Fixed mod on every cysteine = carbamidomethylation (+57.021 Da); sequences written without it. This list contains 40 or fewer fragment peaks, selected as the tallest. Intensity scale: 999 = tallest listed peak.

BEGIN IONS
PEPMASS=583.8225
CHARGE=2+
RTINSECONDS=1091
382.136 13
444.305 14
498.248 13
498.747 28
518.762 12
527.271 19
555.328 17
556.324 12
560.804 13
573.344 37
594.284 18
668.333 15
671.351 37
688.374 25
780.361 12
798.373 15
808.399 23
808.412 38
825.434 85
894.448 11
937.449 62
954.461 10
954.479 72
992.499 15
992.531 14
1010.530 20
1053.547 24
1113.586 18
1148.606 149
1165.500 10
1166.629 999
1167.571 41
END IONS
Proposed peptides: {"IVEHDELRR": 0.99}
Formula: C49H83N17O16
Mass error: +8.6 ppm
Matched intensity: 79%
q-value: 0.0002
Protein: Acetyl-coenzyme A carboxylase carboxyl transferase subunit beta (accD, A0A3M7LE86)
Protein's organism: Chryseobacterium nematophagum
Peak identities: int(EHD) 382.136, y3 444.305, y8-NH3++ 518.762, y8++ 527.271, y4-H2O 555.328, y4-NH3 556.324, y4 573.344, b5 594.284, y5-NH3 671.351, y5 688.374, y6-NH3 808.412, y6 825.434, y7-NH3 937.449, y7 954.479, b8 992.531, y8 1053.547, parent 1166.629

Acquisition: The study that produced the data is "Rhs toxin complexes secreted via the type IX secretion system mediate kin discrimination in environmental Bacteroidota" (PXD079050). The sample was prepared from Chryseobacterium nematophagum. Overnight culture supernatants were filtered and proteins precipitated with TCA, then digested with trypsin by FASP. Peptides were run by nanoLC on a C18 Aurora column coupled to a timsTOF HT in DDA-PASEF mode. Recorded for this sample: material: culture supernatant (secreted proteins); time: overnight culture; extract: TCA precipitation. Digest: trypsin. Analysis was carried out on timsTOF HT.